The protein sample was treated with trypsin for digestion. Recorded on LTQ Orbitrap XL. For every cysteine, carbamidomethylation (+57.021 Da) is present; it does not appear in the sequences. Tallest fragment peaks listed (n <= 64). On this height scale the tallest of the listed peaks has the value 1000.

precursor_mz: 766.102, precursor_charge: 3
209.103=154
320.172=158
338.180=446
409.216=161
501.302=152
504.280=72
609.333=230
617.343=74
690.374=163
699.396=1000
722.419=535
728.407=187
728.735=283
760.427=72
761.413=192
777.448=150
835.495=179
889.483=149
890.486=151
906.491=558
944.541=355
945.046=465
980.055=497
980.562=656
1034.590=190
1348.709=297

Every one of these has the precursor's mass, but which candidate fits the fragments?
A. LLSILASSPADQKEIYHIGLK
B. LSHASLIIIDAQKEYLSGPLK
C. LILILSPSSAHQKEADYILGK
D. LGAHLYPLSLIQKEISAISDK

Answer: B (LSHASLIIIDAQKEYLSGPLK). The matched b and y ions number 0 for A, 14 for B, 0 for C and 0 for D.

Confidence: 99%
Fragment ions: 501.302 y5; 777.448 y7; 906.491 y8; 1034.590 y9; 617.343 y11++; 1348.709 y12; 944.541 y17++; 980.055 y18++; 699.396 y19+++; 728.407 y20+++; 338.180 b3; 409.216 b4; 609.333 b6; 722.419 b7; 835.495 b8; 760.427 b14++; 320.172 b3-H2O; 209.103 int HA; 728.735 y20+++ isotope; 945.046 y17++ isotope; 980.562 y18++ isotope